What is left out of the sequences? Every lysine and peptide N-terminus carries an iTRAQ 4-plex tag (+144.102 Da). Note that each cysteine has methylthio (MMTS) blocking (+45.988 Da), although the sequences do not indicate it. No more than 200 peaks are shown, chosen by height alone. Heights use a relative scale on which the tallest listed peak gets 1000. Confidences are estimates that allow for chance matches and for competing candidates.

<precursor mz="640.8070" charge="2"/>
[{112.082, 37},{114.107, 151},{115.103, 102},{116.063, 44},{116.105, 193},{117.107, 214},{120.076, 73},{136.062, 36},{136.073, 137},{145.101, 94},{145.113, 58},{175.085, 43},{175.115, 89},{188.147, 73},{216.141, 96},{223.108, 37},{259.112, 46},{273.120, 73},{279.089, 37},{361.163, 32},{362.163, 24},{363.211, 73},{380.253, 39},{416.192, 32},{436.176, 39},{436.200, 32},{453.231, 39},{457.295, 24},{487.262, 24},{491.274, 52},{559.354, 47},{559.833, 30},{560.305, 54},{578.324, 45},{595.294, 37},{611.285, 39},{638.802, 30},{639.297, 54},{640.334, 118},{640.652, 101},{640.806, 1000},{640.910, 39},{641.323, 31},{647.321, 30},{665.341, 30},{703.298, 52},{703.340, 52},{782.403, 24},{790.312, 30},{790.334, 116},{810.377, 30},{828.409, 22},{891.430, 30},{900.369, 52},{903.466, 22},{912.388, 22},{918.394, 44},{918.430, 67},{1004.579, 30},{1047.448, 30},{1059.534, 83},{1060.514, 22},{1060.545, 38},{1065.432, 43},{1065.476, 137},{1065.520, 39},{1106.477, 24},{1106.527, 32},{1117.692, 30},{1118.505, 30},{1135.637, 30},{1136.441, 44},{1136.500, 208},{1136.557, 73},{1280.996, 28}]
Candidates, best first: {"AFQSSYYDR": "99%"}
PTMs: only the fixed ones; Molecular formula: C55[13C]3H81N14[15N]O18; Calculated monoisotopic mass: 1279.5955 Da; Matched intensity: 51%; Backbone bonds with an ion: 7 of 8; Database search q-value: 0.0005
Assigned peaks: reporter ion at 114.107 | reporter ion at 115.103 | reporter ion at 116.105 | reporter ion at 117.107 | immonium Y at 136.073 | y2-NH3 at 273.120 | b2 at 363.211 | y3-NH3 at 436.176 | b3 at 491.274 | b4-H2O at 560.305 | precursor++ at 640.806 | b5-H2O at 647.321 | b5 at 665.341 | y5 at 703.298 | y6 at 790.334 | b6-H2O at 810.377 | b6 at 828.409 | y7-H2O at 900.369 | y7 at 918.394 | y8-H2O at 1047.448 | y8 at 1065.476 | b8 at 1106.477

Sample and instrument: Species: Arabidopsis thaliana. The sample: material: root; fraction: SCX fraction 48. The proteins underwent trypsin digestion. Instrument for these spectra: TripleTOF 5600.